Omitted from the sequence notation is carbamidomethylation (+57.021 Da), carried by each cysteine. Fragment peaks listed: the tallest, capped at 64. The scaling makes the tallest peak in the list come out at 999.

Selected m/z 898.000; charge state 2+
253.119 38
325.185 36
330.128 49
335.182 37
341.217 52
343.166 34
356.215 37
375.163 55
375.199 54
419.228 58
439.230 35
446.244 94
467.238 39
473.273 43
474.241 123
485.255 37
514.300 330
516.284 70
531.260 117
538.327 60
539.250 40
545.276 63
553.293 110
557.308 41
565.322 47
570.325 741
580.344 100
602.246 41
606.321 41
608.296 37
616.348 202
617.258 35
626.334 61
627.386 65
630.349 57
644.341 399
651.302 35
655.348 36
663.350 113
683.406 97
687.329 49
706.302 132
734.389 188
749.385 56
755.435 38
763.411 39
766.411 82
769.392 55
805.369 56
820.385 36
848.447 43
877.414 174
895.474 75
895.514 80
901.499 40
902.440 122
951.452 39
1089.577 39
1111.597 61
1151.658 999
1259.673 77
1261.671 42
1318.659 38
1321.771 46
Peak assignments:
446.24  a5+
474.24  b5+
514.30  y4+
531.26  b6+
580.34  b7-CH4SO+
616.35  a7+
626.33  b7-H2O+
627.39  y5+
644.34  b7+
755.44  y6+
763.41  y13++
1151.66  y9+
1321.77  y11+
Candidate peptides: {"VAVGM[Oxidation]GIPLWQIPEIR": "fair, 70%", "VAVGM[Oxidation]GIPLWQIPELR": "speculative, 20%"}
These differ only by I and L, which have the same mass.
Observed mass: 1793.985 Da

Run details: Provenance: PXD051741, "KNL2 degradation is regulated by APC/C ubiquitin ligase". In terms of species, the sample is from Arabidopsis thaliana. Sample details: extract: IgG bead affinity purification, in-gel tryptic digest. Digestion of the proteins employed trypsin. Mass spectrometer used: maXis.